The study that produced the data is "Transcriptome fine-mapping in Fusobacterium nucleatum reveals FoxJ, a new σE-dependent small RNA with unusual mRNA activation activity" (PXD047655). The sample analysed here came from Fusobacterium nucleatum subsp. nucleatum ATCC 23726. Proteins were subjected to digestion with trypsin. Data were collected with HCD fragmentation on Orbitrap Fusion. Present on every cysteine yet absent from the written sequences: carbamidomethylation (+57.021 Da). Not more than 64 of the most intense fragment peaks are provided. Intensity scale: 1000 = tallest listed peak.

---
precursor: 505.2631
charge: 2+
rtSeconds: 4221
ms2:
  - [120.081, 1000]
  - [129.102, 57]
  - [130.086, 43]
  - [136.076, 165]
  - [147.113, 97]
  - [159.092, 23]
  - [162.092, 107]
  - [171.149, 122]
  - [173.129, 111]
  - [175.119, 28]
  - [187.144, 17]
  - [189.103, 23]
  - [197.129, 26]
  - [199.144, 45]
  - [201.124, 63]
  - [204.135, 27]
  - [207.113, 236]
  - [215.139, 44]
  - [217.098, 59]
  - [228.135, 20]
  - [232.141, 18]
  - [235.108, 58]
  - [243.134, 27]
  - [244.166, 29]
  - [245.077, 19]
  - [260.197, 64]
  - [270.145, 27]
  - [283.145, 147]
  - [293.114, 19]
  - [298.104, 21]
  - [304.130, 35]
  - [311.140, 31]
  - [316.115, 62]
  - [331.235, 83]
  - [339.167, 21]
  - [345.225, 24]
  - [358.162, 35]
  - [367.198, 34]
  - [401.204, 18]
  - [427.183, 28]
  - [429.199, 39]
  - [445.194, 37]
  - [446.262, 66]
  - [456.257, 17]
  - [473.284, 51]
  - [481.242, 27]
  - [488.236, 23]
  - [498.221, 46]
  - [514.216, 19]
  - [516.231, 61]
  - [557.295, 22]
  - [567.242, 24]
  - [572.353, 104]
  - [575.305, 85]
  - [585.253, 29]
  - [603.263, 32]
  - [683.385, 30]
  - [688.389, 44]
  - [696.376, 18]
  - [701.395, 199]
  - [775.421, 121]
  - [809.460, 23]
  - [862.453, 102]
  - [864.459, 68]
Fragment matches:
ion	m/z
immonium F	120.081
y1-H2O	129.102
y1-NH3	130.086
y1	147.113
int SL-CO	173.129
int SL	201.124
a2	207.113
int LE-CO	215.139
b2-H2O	217.098
b2	235.108
int LE	243.134
int ED	245.077
y2	260.197
int EDA-H2O	298.104
b3-H2O	304.130
int EDA	316.115
y3	331.235
int LED	358.162
int LEDA	429.199
int SLED	445.194
y4	446.262
y5-H2O	557.295
y5	575.305
y6	688.389
y7	775.421
y8	862.453
Best hit: FSSLEDAIK
Certainty: very high, 99%
Modified residues: none
Molecular formula: C45H72N10O16
Monoisotopic mass: 1008.5128 Da
Precursor error: -1.1 ppm
Intensity explained: 60%
Backbone bonds with an ion: 8 of 8
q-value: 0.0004
Organism: Fusobacterium nucleatum
Observed mass: 1008.512 Da
Stretches of unproven order: none